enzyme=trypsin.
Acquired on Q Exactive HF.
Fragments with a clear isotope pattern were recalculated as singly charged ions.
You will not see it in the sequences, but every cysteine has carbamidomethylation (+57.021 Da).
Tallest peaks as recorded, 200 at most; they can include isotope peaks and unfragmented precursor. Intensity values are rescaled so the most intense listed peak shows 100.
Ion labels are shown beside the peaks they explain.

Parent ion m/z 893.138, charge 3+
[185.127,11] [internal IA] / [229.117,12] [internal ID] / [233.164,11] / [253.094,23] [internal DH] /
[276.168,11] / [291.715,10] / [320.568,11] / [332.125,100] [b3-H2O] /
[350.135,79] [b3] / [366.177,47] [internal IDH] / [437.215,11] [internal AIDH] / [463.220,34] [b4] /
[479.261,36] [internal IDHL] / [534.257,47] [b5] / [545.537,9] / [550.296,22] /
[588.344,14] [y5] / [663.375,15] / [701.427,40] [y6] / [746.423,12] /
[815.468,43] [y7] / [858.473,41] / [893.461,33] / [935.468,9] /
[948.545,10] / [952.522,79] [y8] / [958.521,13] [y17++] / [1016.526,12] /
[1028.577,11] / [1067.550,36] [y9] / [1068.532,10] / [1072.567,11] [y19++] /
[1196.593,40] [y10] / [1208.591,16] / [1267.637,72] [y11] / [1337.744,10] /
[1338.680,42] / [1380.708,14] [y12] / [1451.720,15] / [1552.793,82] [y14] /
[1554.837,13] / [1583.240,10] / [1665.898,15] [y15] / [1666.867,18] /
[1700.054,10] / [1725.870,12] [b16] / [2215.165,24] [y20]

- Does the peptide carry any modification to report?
  None to report.

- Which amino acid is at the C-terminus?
  Arginine, symbol R.

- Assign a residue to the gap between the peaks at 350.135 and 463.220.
  A difference of 113.085 is observed; it matches leucine or isoleucine (L/I), residue mass 113.084.

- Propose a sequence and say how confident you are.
  DSFIAIDHLITALAEDHNIQTALR, confident, 99%